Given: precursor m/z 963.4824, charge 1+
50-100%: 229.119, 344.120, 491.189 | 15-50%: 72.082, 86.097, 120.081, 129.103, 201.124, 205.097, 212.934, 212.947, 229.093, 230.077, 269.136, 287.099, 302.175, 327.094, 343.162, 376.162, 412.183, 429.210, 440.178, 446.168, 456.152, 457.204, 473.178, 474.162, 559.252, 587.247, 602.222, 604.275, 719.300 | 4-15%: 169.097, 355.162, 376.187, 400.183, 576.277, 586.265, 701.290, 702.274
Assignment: NNDIFDLL 85%; or something else 15%
Modifications: none | Molecular formula: C43H66N10O15 | Precursor error: +4.4 ppm | Matched intensity: 35% | Bond coverage: 5 of 7 | Observed mass: 962.475 Da
Peak labels: 344.120 (b3) | 120.081 (imm. F) | 343.162 (int NDI) | 587.247 (b5-NH3) | 440.178 (b4-NH3) | 457.204 (b4) | 429.210 (a4) | 86.097 (imm. L/I) | 719.300 (b6) | 604.275 (b5) | 229.093 (b2) | 376.187 (int DIF) | 701.290 (b6-H2O) | 586.265 (b5-H2O) | 702.274 (b6-NH3) | 576.277 (a5)

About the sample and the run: Sample species: Homo sapiens. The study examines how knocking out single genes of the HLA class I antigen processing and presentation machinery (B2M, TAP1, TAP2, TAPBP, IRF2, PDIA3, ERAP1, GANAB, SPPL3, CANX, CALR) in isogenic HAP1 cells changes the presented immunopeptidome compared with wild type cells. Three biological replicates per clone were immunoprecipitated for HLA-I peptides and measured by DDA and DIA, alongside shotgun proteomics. The samples were not digested with a protease. Mass spectrometer Q Exactive HF, fragmentation HCD.